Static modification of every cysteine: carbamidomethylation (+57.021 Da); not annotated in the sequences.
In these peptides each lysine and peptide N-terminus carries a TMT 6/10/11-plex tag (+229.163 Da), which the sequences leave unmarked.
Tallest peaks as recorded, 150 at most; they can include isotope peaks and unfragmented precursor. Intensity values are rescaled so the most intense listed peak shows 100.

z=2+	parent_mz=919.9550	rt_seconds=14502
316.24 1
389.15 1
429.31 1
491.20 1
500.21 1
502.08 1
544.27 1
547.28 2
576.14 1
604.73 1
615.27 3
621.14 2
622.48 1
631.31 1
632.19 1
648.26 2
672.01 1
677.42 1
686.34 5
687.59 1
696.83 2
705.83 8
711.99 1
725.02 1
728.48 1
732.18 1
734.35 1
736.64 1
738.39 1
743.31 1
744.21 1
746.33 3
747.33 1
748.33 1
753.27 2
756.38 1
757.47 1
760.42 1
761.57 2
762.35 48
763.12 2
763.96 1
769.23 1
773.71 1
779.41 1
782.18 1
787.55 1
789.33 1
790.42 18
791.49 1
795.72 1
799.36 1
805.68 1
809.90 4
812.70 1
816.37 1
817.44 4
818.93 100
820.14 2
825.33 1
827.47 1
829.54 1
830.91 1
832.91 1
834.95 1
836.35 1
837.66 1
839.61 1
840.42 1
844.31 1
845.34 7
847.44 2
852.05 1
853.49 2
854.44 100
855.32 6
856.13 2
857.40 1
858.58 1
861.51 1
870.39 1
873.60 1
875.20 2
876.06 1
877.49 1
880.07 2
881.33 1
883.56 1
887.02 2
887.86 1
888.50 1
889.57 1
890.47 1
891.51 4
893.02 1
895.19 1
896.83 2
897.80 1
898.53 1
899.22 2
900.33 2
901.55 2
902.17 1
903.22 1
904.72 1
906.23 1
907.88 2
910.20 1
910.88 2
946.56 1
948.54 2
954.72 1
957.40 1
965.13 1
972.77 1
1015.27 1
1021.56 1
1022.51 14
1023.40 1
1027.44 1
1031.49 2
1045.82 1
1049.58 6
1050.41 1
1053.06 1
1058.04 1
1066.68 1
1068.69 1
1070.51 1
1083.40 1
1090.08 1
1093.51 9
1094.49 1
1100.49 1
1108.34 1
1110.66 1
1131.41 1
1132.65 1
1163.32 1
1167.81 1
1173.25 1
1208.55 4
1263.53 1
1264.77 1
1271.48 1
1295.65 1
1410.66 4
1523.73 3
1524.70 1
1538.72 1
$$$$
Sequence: ADCTITMADSDLLAL
Match confidence: highly likely
Close rivals: none
Calculated mass: 1837.9004 Da
Error: -2.7 ppm
Bonds covered: 7 of 14
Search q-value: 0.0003
Measured neutral mass: 1837.895 Da
Order not shown by the fragments: A1-I5, S10-D11, L13-L15
Peak identities: 746.33 y7, 817.44 y8, 1049.58 y10, 790.42 b5, 891.51 b6, 1022.51 b7, 1093.51 b8, 1208.55 b9, 1410.66 b11, 1523.73 b12, 762.35 a5, 910.88 precursor-H2O++, 747.33 y7 M+1, 791.49 b5 M+1, 1023.40 b7 M+1, 1050.41 y10 M+1, 1094.49 b8 M+1, 1524.70 b12 M+1

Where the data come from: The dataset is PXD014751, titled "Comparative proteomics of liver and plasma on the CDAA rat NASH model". In terms of species, the sample is from Rattus norvegicus. Sample conditions: strain: Han Wistar (RjHan:WI); time: 12 weeks on diet; diet: CDAA and CSAA animals mixed in one TMT plex. The enzyme used for digestion was trypsin. Spectra were recorded on Orbitrap Fusion Lumos using CID fragmentation. Low-resolution MS/MS; allow 0.5 m/z on fragment masses.